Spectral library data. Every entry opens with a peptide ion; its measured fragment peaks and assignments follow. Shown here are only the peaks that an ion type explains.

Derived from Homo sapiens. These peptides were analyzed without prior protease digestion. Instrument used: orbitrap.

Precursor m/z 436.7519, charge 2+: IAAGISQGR
84.045 | 0.038 immonium Q-NH3; 86.097 | 1.000 immonium L/I;
101.072 | 0.016 immonium Q; 112.087 | 0.018 immonium R-NH3;
115.087 | 0.025 internal-AA-CO; 129.066 | 0.037 internal-AG;
143.081 | 0.026 internal-AA; 157.134 | 0.351 a2;
175.120 | 0.080 y1; 185.129 | 0.385 b2;
200.104 | 0.016 internal-AAG; 216.099 | 0.010 internal-SQ;
232.141 | 0.014 y2; 242.150 | 0.024 internal-AGI;
256.166 | 0.036 b3; 285.194 | 0.032 a4;
313.187 | 0.042 b4; 344.693 | 0.011 y7++;
360.200 | 0.028 y3; 430.203 | 0.013 y4-NH3;
447.230 | 0.322 y4; 560.314 | 0.079 y5;
617.338 | 0.329 y6; 688.375 | 0.730 y7;
759.412 | 0.335 y8
Probability correct: 99%

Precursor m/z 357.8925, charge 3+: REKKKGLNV
84.045 | 0.051 immonium E-H2O; 84.082 | 0.304 immonium K-NH3;
86.097 | 0.124 immonium L/I; 102.056 | 0.025 immonium E;
112.088 | 0.027 immonium R-NH3; 118.087 | 0.268 y1;
232.131 | 0.021 y2; 286.152 | 0.078 b2;
335.722 | 0.037 b5++; 414.242 | 0.061 b3;
542.340 | 0.047 b4; 670.433 | 0.053 b5;
812.548 | 0.150 a7; 822.534 | 0.081 b7-H2O;
840.542 | 0.589 b7; 937.562 | 0.703 b8-NH3;
954.572 | 1.000 b8
Probability correct: 99%

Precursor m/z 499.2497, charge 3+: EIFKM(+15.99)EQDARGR
112.087 | 0.010 immonium R-NH3; 120.081 | 0.146 immonium F;
175.120 | 0.020 y1; 215.139 | 0.335 a2;
225.124 | 0.023 b2-H2O; 232.140 | 0.021 y2;
243.134 | 0.059 b2; 276.171 | 0.066 internal-FK;
407.200 | 0.013 y7-H2O++; 442.252 | 0.019 y4-NH3;
459.282 | 0.752 y4; 557.280 | 0.015 y5-NH3;
574.305 | 0.013 y5; 702.365 | 0.052 y6;
831.408 | 0.102 y7; 914.444 | 0.454 y8-CH4SO;
978.438 | 0.256 y8; 1019.451 | 0.017 b8-H2O;
1042.540 | 0.335 y9-CH4SO; 1089.516 | 0.031 y9-NH3;
1106.536 | 0.252 y9; 1189.607 | 1.000 y10-CH4SO;
1235.583 | 0.049 y10-H2O; 1253.605 | 0.662 y10;
1302.697 | 0.046 y11-CH4SO; 1366.696 | 0.058 y11
Probability correct: 99%

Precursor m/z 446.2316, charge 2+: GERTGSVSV
72.082 | 1.000 immonium V; 74.061 | 0.034 immonium T;
84.045 | 0.024 immonium E-H2O; 102.056 | 0.039 immonium E;
118.087 | 0.561 y1; 159.077 | 0.022 a2;
187.072 | 0.016 b2; 187.109 | 0.157 y2-H2O;
205.119 | 0.688 y2; 343.173 | 0.043 b3;
501.239 | 0.021 b5; 560.281 | 0.028 a6;
570.265 | 0.097 b6-H2O; 588.276 | 0.265 b6;
659.349 | 0.704 a7; 669.328 | 0.026 b7-H2O;
687.344 | 0.600 b7; 746.378 | 0.102 a8;
756.363 | 0.134 b8-H2O; 774.373 | 0.362 b8
Probability correct: 99%